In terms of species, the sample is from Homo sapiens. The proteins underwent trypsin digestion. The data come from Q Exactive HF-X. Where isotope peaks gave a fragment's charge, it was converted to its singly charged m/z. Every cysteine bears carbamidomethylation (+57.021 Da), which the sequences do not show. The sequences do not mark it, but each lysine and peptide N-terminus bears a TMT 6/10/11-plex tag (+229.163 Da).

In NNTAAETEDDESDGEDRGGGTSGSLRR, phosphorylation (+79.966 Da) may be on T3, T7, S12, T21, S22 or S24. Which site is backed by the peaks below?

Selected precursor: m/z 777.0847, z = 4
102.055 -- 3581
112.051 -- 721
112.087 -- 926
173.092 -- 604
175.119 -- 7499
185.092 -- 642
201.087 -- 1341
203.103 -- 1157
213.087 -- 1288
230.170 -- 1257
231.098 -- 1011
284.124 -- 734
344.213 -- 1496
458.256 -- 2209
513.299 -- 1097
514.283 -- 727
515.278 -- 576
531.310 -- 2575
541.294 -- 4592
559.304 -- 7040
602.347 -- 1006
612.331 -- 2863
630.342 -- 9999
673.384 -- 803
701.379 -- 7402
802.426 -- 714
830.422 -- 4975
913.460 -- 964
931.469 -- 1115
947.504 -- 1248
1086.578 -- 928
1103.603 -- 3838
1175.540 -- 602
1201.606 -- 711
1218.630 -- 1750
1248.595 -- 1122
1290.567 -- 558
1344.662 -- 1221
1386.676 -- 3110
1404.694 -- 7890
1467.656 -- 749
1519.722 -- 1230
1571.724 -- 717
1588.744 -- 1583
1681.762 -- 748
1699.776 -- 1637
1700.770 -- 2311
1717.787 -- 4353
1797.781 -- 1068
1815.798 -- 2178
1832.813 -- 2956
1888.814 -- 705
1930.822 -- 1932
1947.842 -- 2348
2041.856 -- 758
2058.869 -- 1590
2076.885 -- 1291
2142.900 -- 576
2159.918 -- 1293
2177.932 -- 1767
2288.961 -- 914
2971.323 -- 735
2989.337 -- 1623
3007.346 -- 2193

S12 is the modified position, so the peptide reads NNTAAETEDDES[+79.9663]DGEDRGGGTSGSLRR. b7 at 931.469, b9 at 1175.540 and b10 at 1290.567 can be explained by S12 but not by T7. The fragment evidence, b3 at 559.304, b4 at 630.342 and b5 at 701.379, agrees with S12 but not with T3. S12 fits y11 at 1103.603, y12 at 1218.630 and y14 at 1404.694; the alternative, T21, fails to.

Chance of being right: 99%
Marked peaks: imm. E at 102.06, imm. R-NH3 at 112.09, int. TA at 173.09, y1 at 175.12, int. AE at 201.09, int. ET-CO at 203.10, int. ET-H2O at 213.09, whole tag at 230.17, int. ET at 231.10, b1 at 344.21, b2 at 458.26, a3 at 531.31, b3-H2O at 541.29, b3 at 559.30, a4 at 602.35, b4-H2O at 612.33, b4 at 630.34, a5 at 673.38, b5 at 701.38, a6 at 802.43, b6 at 830.42, b7-H2O at 913.46, b7 at 931.47, y10 at 947.50, y11-NH3 at 1086.58, y11 at 1103.60, b9 at 1175.54, y12-NH3 at 1201.61, y12 at 1218.63, b10 at 1290.57, y14-H2O at 1386.68, y14 at 1404.69, y15 at 1519.72, y16-H3PO4 at 1588.74, y17-H3PO4 at 1717.79, y18-H3PO4 at 1832.81, y19-H3PO4 at 1947.84, y20-H3PO4 at 2076.89, y21-H3PO4 at 2177.93